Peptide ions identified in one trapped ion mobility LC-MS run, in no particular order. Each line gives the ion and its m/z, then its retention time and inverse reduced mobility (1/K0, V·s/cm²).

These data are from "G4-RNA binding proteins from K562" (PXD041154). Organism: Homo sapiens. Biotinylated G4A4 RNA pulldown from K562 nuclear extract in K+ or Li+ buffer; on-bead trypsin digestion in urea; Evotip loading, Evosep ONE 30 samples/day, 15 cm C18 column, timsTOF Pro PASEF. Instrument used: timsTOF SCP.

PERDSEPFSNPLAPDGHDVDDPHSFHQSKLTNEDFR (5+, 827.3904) RT 23.2 min; 1/K0 = 1.009
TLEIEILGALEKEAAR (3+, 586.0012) RT 42.0 min; 1/K0 = 0.871
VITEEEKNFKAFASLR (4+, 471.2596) RT 25.8 min; 1/K0 = 0.815
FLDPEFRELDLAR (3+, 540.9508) RT 32.4 min; 1/K0 = 0.807
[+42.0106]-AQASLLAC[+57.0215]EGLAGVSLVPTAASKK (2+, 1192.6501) RT 39.6 min; 1/K0 = 1.319
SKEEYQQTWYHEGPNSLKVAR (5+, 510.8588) RT 19.0 min; 1/K0 = 0.840
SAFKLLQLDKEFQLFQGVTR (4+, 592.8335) RT 40.2 min; 1/K0 = 0.830
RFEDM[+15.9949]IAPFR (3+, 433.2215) RT 11.7 min; 1/K0 = 0.721
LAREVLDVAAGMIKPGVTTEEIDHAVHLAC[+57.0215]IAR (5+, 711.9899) RT 39.4 min; 1/K0 = 0.971
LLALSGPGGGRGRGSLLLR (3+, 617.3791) RT 23.8 min; 1/K0 = 0.908
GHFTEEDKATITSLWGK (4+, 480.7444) RT 25.4 min; 1/K0 = 0.778
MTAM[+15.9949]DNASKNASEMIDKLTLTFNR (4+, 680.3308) RT 32.2 min; 1/K0 = 0.909
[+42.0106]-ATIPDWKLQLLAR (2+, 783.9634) RT 37.8 min; 1/K0 = 1.085
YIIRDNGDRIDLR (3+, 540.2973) RT 19.5 min; 1/K0 = 0.818
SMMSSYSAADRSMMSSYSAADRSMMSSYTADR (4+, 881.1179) RT 30.5 min; 1/K0 = 1.070
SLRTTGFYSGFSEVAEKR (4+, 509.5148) RT 24.0 min; 1/K0 = 0.811
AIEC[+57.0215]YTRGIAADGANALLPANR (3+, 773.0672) RT 28.2 min; 1/K0 = 1.030
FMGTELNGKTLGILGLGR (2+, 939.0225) RT 35.4 min; 1/K0 = 1.172
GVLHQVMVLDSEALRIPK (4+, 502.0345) RT 32.8 min; 1/K0 = 0.752
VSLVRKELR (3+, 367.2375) RT 11.7 min; 1/K0 = 0.690